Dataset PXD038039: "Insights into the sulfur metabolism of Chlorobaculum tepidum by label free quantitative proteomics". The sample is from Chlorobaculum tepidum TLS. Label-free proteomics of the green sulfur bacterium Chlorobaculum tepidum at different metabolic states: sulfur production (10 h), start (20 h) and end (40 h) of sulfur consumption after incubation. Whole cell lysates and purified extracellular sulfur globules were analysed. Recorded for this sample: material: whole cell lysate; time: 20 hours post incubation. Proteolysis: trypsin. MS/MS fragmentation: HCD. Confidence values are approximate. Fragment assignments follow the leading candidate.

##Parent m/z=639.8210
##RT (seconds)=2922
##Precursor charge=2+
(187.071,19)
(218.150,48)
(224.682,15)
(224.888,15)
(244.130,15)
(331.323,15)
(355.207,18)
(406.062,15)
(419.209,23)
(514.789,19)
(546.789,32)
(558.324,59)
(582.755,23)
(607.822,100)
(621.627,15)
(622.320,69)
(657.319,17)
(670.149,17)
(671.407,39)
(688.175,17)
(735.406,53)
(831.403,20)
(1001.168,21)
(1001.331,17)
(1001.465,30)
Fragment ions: prec-CH4SO++ 607.82; y6 622.32; y6-CH4SO 558.32; y7 735.41; y2 218.15; y7-CH4SO 671.41; y10++ 546.79; y10-CH4SO++ 514.79; b2 187.07; b6 657.32
Call: ADNDKLGM(ox)SLAK
Chance of being right: 90%
Mods: oxidation on M8; Calculated mass: 1277.6286 Da; Precursor mass error: -0.9 ppm; Explained intensity: 62%; Bond coverage: 4 of 11; Organism: Chlorobaculum tepidum